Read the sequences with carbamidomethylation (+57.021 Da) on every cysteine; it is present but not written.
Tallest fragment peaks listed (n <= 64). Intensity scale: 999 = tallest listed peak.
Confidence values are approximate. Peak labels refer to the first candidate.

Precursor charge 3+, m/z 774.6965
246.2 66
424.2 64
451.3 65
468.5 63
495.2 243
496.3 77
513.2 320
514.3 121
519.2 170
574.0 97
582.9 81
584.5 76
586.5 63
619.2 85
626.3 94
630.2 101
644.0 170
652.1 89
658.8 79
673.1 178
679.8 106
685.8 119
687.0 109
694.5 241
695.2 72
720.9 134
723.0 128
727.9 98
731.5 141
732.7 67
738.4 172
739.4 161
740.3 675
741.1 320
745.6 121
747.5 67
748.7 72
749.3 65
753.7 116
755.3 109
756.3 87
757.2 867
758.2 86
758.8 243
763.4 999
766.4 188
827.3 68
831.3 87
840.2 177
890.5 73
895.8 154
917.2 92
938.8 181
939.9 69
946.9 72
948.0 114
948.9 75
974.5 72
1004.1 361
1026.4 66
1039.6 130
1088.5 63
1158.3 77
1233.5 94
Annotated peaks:
246.2  y2
468.5  y8++
582.9  y10++
626.3  b8-H2O
644.0  b14++
694.5  b15++
740.3  y13++
755.3  y7-NH3
827.3  b10-NH3
840.2  y15++
946.9  b19++
948.0  y18++
1158.3  b13
Assignment: GGQGESGATVENAQTYNNNLAAR
Conf.: 90%
PTMs: none | Bonds covered: 8 of 22 | Neutral mass: 2321.068 Da

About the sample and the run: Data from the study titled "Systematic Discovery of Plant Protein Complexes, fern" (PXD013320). The sample under study is from Ceratopteris richardii. Conditions of this sample: run type: fraction series; material: frond extract; extract: native extract, size exclusion chromatography. The sample was digested using trypsin. The spectra were recorded on Orbitrap Fusion. The fragment scans are low resolution (about ±0.5 m/z).